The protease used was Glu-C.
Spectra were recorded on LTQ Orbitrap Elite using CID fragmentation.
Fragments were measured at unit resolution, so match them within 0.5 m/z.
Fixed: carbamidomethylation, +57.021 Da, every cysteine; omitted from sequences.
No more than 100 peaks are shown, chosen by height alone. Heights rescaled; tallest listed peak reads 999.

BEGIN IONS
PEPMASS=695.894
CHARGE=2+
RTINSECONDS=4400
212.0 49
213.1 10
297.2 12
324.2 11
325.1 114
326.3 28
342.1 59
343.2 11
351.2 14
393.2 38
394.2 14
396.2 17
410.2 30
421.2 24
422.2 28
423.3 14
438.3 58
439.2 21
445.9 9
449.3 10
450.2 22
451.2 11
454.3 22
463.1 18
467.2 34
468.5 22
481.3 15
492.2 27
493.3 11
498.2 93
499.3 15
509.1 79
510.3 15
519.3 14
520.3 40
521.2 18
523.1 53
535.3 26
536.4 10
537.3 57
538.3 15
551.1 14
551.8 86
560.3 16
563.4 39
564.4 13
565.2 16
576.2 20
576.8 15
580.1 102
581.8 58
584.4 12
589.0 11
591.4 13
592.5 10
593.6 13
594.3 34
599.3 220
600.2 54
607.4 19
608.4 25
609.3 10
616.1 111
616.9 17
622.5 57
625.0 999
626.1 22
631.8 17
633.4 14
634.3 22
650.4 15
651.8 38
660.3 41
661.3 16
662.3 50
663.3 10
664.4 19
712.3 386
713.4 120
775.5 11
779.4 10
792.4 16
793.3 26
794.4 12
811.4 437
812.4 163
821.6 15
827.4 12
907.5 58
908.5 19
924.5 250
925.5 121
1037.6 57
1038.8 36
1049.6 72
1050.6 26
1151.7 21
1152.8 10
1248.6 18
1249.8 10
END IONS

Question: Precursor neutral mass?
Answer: The expression (m/z − 1.00728) × 2 evaluates to 1389.773 Da.

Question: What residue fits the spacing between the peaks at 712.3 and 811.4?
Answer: The observed gap, 99.1, agrees with the residue mass of valine (V), 99.1.

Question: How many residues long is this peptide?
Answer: The peptide is 13 residues long.

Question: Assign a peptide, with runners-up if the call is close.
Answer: AAPNLLVLTRHGE
Confidence in the match: 99%

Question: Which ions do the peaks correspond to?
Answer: 325.1 [y3-NH3]; 342.1 [y3]; 450.2 [b5-NH3]; 467.2 [b5]; 498.2 [y4]; 499.3 [y4 M+1]; 563.4 [b6-NH3]; 564.4 [b6-NH3 M+1]; 580.1 [b6]; 599.3 [y5]; 600.2 [y5 M+1]; 625.0 [y11++]; 660.3 [y12++]; 662.3 [b7-NH3]; 663.3 [b7-NH3 M+1]; 712.3 [y6]; 713.4 [y6 M+1]; 793.3 [y7-H2O]; 811.4 [y7]; 812.4 [y7 M+1]; 907.5 [y8-NH3]; 908.5 [y8-NH3 M+1]; 924.5 [y8]; 925.5 [y8 M+1]; 1037.6 [y9]; 1038.8 [y9 M+1]; 1049.6 [b10]; 1050.6 [b10 M+1]; 1151.7 [y10]; 1152.8 [y10 M+1]

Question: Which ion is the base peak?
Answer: m/z 625.0: y11++, the last 11 residues (PNLLVLTRHGE), charge 2+.

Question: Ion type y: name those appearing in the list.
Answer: y3, y4, y5, y6, y7, y8, y9, y10, y11 and y12.

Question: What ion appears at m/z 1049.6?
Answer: m/z 1049.6 is labelled b10, which refers to the first 10 residues (AAPNLLVLTR), charge 1+.

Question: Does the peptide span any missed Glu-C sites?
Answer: No missed sites.